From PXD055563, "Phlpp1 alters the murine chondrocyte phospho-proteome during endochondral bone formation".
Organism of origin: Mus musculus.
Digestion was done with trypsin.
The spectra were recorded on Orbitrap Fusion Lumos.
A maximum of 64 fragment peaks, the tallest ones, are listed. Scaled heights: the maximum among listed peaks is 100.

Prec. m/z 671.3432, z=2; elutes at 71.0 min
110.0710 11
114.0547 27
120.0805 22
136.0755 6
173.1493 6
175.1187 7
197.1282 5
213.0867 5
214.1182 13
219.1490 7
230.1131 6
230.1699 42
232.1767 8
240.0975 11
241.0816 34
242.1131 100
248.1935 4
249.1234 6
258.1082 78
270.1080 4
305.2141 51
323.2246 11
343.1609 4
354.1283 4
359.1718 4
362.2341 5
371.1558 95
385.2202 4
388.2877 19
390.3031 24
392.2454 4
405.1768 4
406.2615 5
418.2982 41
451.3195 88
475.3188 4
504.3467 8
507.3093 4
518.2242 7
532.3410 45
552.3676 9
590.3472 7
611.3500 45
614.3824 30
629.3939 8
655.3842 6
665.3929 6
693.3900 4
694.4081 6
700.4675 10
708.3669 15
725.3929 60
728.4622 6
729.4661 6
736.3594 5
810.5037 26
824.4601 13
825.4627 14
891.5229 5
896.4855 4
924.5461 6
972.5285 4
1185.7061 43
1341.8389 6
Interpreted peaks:
| m/z | ion |
|---|---|
| 114.05 | b(1)+ |
| 120.08 | F immonium |
| 214.12 | a(2)+ |
| 230.11 | QE-CO internal |
| 240.10 | QE-H2O internal |
| 242.11 | b(2)+ |
| 258.11 | QE internal |
| 305.21 | intact tag |
| 343.16 | a(3)+ |
| 354.13 | b(3)-NH3+ |
| 371.16 | b(3)+ |
| 405.18 | QEF internal |
| 451.32 | y(1)+ |
| 518.22 | b(4)+ |
| 611.35 | y(2)+ |
| 708.37 | y(3)-NH3+ |
| 725.39 | y(3)+ |
| 824.46 | y(4)+ |
Top candidate: [Acetyl]-AQEFVNC[Carbamidomethyl]K[TMTpro], probability 0.99
PTMs: acetylation on the N-terminus, carbamidomethylation on C7 and a TMTpro tag on K8 | Chemical formula: C52[13C]7H93N13[15N]2O18S | Calculated mass: 1340.6719 Da | Precursor mass error: -0.1 ppm | Bond coverage: 7 of 7 | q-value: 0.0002 | Neutral mass: 1340.672 Da